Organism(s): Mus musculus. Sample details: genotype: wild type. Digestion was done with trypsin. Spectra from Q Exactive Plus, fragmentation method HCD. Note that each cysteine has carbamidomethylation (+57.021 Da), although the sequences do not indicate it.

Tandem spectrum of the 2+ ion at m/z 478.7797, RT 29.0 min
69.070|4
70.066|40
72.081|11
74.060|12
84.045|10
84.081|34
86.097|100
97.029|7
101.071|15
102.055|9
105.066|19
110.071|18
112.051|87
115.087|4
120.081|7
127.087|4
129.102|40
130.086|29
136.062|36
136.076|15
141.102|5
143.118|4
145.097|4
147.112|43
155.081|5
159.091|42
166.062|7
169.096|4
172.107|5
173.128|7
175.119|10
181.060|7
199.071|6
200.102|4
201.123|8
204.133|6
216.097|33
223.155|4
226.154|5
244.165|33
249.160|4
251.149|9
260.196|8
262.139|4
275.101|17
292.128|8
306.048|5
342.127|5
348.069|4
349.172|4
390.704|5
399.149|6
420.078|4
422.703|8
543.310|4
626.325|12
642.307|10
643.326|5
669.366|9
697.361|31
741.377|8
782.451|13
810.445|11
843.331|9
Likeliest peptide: RPETAAALK
Chance of being right: 0.90
Alternative assignments: none close
PTMs: none
Elemental formula: C41H73N13O13
Theoretical neutral mass: 955.5451 Da
Share of listed intensity explained: 42%
Cleavages seen: 3 of 8
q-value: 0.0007
Order not fixed by the main ion series: R1-A6
Interpreted peaks:
69.070|4 (?)
70.066|40 (imm P)
72.081|11 (?)
74.060|12 (imm T)
84.045|10 (imm E-H2O)
84.081|34 (imm K-NH3)
86.097|100 (imm L/I)
97.029|7 (?)
101.071|15 (?)
102.055|9 (imm E)
105.066|19 (?)
110.071|18 (?)
112.051|87 (?)
115.087|4 (?)
120.081|7 (?)
127.087|4 (?)
129.102|40 (y1-H2O)
130.086|29 (y1-NH3)
136.062|36 (?)
136.076|15 (?)
141.102|5 (?)
143.118|4 (?)
145.097|4 (?)
147.112|43 (y1)
155.081|5 (?)
159.091|42 (?)
166.062|7 (?)
169.096|4 (?)
172.107|5 (?)
173.128|7 (?)
175.119|10 (?)
181.060|7 (?)
199.071|6 (?)
200.102|4 (?)
201.123|8 (?)
204.133|6 (?)
216.097|33 (?)
223.155|4 (?)
226.154|5 (?)
244.165|33 (?)
249.160|4 (?)
251.149|9 (?)
260.196|8 (y2)
262.139|4 (?)
275.101|17 (?)
292.128|8 (?)
306.048|5 (?)
342.127|5 (?)
348.069|4 (?)
349.172|4 (?)
390.704|5 (?)
399.149|6 (?)
420.078|4 (?)
422.703|8 (?)
543.310|4 (?)
626.325|12 (b6)
642.307|10 (?)
643.326|5 (?)
669.366|9 (a7)
697.361|31 (b7)
741.377|8 (?)
782.451|13 (a8)
810.445|11 (b8)
843.331|9 (?)